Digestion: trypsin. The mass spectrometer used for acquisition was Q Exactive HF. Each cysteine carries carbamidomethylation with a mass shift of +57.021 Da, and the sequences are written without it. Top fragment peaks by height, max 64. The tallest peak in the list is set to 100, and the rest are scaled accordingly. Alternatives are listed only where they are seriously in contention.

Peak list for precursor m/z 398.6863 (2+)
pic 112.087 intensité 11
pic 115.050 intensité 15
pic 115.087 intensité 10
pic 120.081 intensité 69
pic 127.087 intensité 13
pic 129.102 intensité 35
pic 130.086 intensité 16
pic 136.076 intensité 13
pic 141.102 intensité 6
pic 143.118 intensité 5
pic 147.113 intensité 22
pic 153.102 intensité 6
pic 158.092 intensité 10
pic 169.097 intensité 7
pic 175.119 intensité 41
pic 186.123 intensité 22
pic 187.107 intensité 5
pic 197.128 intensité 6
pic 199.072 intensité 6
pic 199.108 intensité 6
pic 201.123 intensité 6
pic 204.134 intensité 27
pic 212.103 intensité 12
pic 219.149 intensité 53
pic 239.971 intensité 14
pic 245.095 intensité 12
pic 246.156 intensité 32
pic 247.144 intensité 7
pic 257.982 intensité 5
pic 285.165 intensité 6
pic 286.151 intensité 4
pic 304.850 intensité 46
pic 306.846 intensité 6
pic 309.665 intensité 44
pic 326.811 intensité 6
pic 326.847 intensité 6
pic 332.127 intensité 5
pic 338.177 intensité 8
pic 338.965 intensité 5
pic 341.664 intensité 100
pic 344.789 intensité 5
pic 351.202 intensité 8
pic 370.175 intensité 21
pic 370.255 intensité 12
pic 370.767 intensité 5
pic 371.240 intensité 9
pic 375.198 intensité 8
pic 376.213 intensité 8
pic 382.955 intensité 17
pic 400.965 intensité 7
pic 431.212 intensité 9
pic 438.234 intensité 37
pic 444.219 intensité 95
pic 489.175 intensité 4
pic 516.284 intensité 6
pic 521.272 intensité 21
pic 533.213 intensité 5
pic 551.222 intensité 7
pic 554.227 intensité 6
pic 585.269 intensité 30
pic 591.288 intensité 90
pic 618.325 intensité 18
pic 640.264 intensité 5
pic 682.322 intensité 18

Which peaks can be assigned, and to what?
115.050: b2 | 120.081: immonium F | 129.102: y1-H2O | 130.086: y1-NH3 | 147.113: y1 | 186.123: y2-H2O | 187.107: y2-NH3 | 204.134: y2 | 212.103: b3 | 309.665: y6-CH4SO++ | 332.127: internal PM(ox)S | 338.177: y7-CH4SO++ | 341.664: y6++ | 351.202: y3 | 370.175: y7++ | 438.234: y4 | 521.272: y5-CH4SO | 585.269: y5 | 618.325: y6-CH4SO | 682.322: y6

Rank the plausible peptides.
GGPM(ox)SFGK (0.99)